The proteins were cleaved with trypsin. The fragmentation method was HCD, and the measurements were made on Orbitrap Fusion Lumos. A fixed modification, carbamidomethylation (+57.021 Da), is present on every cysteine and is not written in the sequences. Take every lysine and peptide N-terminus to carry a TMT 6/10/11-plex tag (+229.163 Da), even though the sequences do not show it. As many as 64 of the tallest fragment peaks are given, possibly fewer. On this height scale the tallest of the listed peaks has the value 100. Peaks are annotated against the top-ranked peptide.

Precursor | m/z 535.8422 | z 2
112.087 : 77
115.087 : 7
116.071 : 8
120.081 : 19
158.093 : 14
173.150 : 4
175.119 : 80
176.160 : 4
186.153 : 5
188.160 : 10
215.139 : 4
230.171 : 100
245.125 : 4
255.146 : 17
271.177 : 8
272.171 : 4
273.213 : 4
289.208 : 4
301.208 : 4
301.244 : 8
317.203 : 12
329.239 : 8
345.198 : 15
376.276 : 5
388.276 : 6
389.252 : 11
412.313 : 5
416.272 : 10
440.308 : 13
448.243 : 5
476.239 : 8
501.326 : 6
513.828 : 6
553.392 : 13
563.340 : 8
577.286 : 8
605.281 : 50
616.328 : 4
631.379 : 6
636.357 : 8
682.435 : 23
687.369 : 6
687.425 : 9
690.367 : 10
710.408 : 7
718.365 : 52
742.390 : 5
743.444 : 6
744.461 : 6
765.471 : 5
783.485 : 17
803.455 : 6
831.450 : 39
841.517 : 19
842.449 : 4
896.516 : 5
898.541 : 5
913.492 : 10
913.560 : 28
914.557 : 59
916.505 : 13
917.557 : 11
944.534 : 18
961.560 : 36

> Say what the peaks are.
175.119 = y1 +R, 389.252 = y3 +TL, 631.379 = y5 +LE, 744.461 = y6 +I, 440.308 = b2 +PI, 553.392 = b3 +L, 682.435 = b4 +E, 783.485 = b5 +T, 158.093 = y1-NH3, 271.177 = y2-NH3, 765.471 = b5-H2O, 412.313 = a2, 112.087 = immonium R-NH3, 230.171 = intact tag

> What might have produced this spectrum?
* PILETLR | 0.99

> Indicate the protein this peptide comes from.
Uroporphyrinogen decarboxylase (hemE, P16891), residues 127 to 133.

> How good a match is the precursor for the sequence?
Error in ppm: 0.0 (calculated m/z 535.8422).

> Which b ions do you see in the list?
b2, b3, b4 and b5.

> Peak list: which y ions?
y1, y3, y5 and y6.